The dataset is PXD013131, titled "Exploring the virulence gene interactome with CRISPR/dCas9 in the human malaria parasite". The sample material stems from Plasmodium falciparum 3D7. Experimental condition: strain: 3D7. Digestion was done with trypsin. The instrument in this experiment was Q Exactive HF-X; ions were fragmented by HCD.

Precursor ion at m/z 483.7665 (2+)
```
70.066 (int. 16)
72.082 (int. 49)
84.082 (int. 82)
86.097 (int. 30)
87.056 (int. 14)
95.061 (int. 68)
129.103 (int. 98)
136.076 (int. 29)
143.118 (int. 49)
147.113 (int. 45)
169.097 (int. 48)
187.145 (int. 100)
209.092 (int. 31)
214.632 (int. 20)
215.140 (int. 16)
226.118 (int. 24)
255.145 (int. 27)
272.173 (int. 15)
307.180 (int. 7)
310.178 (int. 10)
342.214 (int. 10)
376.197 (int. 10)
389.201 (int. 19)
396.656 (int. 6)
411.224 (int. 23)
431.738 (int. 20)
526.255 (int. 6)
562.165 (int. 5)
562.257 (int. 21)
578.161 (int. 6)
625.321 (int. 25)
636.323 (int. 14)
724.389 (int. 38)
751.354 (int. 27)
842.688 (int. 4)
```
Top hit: NKVVDTYK
Posterior probability: 0.99
Modified residues: none
Bonds covered: 6 of 7
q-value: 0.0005
Source protein: Thioredoxin-like mero protein (PF3D7_1104400, Q8IIV8)
Protein's organism: Plasmodium falciparum
Labelled peaks:
129.103  y1-H2O
84.082  imm. K-NH3
72.082  imm. V
147.113  y1
724.389  y6
136.076  imm. Y
625.321  y5
226.118  b2-NH3
411.224  y3
87.056  a1
310.178  y2
342.214  b3
526.255  y4